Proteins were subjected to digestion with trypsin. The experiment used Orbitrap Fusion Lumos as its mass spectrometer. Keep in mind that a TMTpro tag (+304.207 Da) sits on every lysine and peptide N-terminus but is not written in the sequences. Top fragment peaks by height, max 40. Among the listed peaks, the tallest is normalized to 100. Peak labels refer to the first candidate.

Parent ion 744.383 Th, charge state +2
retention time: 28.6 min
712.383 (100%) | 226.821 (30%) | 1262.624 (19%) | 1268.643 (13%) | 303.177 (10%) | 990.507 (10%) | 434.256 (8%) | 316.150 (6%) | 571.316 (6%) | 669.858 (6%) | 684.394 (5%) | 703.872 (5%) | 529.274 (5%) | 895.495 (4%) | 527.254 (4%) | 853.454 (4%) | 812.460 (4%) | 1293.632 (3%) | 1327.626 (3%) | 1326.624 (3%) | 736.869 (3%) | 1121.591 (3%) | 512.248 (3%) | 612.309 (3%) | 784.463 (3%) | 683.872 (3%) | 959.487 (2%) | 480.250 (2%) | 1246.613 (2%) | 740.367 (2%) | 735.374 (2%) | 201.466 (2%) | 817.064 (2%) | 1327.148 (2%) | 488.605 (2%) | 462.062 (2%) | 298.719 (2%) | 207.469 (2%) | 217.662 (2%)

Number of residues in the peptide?
9 amino acid residues.

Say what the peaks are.
y2: 303.177
y4: 529.274
b1: 434.256
b2: 571.316
b3: 684.394
b4: 812.460
b5: 959.487
b5^2: 480.250
y4-NH3: 512.248
y5-CH4SO: 612.309
y6-CH4SO: 740.367
y7-CH4SO: 853.454
y8-CH4SO: 990.507
b5-CH4SO: 895.495
b7-CH4SO: 1121.591
a4: 784.463
precursor-CH4SO^2: 712.383
precursor-H2O^2: 735.374

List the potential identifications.
EHLQM(+15.99)PEQR, 0.99